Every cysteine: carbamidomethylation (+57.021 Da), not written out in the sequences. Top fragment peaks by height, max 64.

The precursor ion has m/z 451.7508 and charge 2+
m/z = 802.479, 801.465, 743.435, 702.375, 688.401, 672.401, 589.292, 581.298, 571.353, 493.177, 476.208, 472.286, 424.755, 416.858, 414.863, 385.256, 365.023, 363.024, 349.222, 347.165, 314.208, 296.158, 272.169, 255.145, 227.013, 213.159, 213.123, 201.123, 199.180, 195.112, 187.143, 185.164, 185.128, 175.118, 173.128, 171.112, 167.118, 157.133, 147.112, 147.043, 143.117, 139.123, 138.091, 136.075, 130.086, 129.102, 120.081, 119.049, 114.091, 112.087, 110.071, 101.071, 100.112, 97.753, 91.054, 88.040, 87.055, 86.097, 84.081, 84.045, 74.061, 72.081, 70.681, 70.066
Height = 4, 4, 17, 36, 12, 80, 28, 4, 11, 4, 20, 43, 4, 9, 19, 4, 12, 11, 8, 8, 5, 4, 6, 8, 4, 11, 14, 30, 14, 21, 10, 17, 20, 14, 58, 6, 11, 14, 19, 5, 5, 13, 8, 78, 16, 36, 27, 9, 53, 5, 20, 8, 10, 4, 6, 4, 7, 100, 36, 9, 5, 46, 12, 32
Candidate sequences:
* SILIEGDR (prob. 99%)
Precursor mass error: +0.2 ppm
Cleavages seen: 5 of 7
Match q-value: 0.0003
Neutral mass: 901.487 Da
Interpreted peaks:
E-H2O immonium	84.045
L/I immonium	86.097
D immonium	88.040
R-NH3 immonium	112.087
a2	173.128
y1	175.118
b2	201.123
b3	314.208
y3	347.165
y4	476.208
y5	589.292
y6	702.375

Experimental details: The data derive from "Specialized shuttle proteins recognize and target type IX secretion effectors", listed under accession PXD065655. Organism(s): Flavobacterium johnsoniae. Sample details: strain: CJ1827 (streptomycin-resistant derivative of ATCC 17061); material: cell lysate; medium: Casitone Yeast Extract (CYE); extract: anti-GFP co-immunoprecipitation after DSSO cross-linking. The protease used was trypsin. The mass spectrometer used for acquisition was Q Exactive Plus. Fragment peaks have been charge-reduced to 1+ wherever their charge could be determined.